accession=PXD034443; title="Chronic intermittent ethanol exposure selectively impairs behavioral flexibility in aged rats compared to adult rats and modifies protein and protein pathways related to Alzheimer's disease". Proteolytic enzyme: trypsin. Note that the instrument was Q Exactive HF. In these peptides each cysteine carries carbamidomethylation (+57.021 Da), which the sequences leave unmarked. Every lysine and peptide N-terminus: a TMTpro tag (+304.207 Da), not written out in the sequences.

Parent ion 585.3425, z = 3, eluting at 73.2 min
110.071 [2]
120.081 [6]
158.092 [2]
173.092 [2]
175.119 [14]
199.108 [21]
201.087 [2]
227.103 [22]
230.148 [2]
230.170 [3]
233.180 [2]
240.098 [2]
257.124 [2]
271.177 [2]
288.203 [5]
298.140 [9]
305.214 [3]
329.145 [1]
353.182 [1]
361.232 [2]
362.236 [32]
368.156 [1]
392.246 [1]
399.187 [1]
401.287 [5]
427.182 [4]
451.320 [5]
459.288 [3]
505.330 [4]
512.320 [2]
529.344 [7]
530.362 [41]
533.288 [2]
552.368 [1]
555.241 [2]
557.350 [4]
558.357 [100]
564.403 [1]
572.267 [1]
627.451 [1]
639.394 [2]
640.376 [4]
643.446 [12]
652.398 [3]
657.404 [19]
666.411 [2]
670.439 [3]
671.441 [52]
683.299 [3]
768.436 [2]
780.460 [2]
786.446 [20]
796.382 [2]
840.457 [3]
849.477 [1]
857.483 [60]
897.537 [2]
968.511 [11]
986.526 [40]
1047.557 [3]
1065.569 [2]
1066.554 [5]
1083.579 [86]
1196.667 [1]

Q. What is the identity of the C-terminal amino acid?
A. R, arginine.

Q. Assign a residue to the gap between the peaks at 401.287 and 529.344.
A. The separation is 128.057, consistent with glutamine (Q) at residue mass 128.059.

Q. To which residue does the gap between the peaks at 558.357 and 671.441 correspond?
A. The gap is 113.084, which matches leucine or isoleucine (L/I), residue mass 113.084.

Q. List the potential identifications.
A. {"GPVLPEAEQQLLR": "very strong, 99%"}

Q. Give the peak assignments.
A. 175.119 [y1], 288.203 [y2], 401.287 [y3], 529.344 [y4], 657.404 [y5], 786.446 [y6], 857.483 [y7], 986.526 [y8], 1083.579 [y9], 1196.667 [y10], 362.236 [b1], 459.288 [b2], 558.357 [b3], 671.441 [b4], 897.537 [b6], 158.092 [y1-NH3], 271.177 [y2-NH3], 512.320 [y4-NH3], 640.376 [y5-NH3], 768.436 [y6-H2O], 840.457 [y7-NH3], 968.511 [y8-H2O], 1065.569 [y9-H2O], 1066.554 [y9-NH3], 533.288 [y9-H2O²⁺], 530.362 [a3], 643.446 [a4], 173.092 [internal EA-CO], 199.108 [internal PE-CO], 201.087 [internal EA], 227.103 [internal PE], 257.124 [internal QQ], 298.140 [internal PEA], 329.145 [internal AEQ], 427.182 [internal PEAE], 555.241 [internal PEAEQ], 683.299 [internal PEAEQQ], 305.214 [intact tag]

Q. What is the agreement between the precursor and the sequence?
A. The m/z should be 585.3426 in theory, so the error is -0.1 ppm.

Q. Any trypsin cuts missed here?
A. Missed sites: 0.